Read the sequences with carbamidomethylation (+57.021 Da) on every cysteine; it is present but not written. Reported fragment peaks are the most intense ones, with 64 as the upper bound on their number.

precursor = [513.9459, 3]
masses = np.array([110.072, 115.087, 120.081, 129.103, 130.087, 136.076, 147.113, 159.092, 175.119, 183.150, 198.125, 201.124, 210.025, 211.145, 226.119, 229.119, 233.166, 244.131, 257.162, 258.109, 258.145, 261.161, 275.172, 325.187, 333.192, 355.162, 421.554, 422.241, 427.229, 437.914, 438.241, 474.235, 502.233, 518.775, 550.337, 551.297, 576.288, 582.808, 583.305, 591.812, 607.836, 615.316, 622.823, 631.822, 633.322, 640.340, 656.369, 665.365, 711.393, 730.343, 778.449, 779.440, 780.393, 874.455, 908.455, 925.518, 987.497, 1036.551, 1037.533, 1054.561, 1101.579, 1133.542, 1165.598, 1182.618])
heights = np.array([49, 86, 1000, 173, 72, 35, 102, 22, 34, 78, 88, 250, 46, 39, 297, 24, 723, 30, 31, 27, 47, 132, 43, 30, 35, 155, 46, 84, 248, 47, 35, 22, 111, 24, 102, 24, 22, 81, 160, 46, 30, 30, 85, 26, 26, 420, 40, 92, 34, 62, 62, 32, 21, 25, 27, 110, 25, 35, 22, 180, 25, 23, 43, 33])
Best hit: FLPQEFLDKFQK [99%]
Explained intensity: 85% | Backbone bonds with an ion: 10 of 11 | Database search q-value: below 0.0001
Ions assigned:
- y1 +K, 147.113
- y2 +Q, 275.172
- y3 +F, 422.241
- y4 +K, 550.337
- y5 +D, 665.365
- y6 +L, 778.449
- y7 +F, 925.518
- y8 +E, 1054.561
- y9 +Q, 1182.618
- y9²⁺, 591.812
- y10²⁺ +P, 640.340
- y10³⁺, 427.229
- b2 +FL, 261.161
- b5 +PQE, 615.316
- y1-H2O, 129.103
- y1-NH3, 130.087
- y2-H2O, 257.162
- y2-NH3, 258.145
- y8-H2O, 1036.551
- y8-NH3, 1037.533
- y8-H2O²⁺, 518.775
- y9-NH3, 1165.598
- y9-H2O²⁺, 582.808
- y9-NH3²⁺, 583.305
- y10-NH3²⁺, 631.822
- a2, 233.166
- int. LP-CO, 183.150
- int. PQ-CO, 198.125
- int. LD-CO, 201.124
- int. LP, 211.145
- int. PQ, 226.119
- int. LD, 229.119
- int. DK, 244.131
- int. QE, 258.109
- int. PQE, 355.162
- int. PQEF, 502.233
- int. PQEFLD, 730.343
- Imm-F, 120.081

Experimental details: Proteins were proteolysed with trypsin. The instrument used was Q Exactive.